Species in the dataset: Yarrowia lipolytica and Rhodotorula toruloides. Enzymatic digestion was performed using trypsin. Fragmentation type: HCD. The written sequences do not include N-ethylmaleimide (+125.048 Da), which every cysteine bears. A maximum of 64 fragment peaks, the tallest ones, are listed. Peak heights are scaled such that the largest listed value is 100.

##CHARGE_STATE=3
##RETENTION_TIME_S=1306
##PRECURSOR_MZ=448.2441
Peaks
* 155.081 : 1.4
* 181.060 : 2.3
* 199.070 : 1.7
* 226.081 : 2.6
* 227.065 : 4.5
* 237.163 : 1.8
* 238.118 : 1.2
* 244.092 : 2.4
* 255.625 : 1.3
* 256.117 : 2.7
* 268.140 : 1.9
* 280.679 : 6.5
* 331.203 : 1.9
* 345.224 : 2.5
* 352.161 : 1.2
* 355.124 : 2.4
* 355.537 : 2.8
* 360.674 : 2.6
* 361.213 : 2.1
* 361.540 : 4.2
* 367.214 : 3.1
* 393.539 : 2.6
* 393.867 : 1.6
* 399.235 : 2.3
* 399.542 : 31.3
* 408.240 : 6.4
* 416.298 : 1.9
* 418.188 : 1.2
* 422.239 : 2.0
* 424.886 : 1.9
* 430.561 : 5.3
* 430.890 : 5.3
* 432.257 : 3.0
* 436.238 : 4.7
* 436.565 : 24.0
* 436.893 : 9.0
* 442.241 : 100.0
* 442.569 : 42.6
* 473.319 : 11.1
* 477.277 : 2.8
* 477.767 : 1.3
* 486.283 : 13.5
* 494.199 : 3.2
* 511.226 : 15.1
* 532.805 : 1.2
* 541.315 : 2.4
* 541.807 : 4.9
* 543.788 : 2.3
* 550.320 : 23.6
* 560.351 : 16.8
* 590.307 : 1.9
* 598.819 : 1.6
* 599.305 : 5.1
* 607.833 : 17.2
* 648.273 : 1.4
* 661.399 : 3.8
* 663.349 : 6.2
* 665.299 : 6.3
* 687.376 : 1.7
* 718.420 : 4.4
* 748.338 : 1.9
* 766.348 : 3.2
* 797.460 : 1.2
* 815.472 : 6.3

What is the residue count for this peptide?
12 residues in total.

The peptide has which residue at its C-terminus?
K, lysine.

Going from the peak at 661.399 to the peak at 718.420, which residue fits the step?
The observed gap, 57.021, agrees with the residue mass of glycine (G), 57.021.

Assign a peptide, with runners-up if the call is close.
1. QDQRPGTSGLRK, almost certain

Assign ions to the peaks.
int(PG) 155.081
b2-H2O 226.081
b2-NH3 227.065
y4 2+ 237.163
b2 244.092
b4-H2O 2+ 255.625
b4-NH3 2+ 256.117
y5 2+ 280.679
y6 2+ 331.203
b3-NH3 355.124
y10 3+ 367.214
y8-H2O 2+ 399.235
y8 2+ 408.240
y3 416.298
p-H2O 3+ 442.241
p-NH3 3+ 442.569
y4 473.319
b4-NH3 511.226
y10-H2O 2+ 541.315
y10-NH3 2+ 541.807
y10 2+ 550.320
y5 560.351
y11 2+ 607.833
y6 661.399
b6-NH3 665.299
y7 718.420
b7-NH3 766.348
y8-H2O 797.460
y8 815.472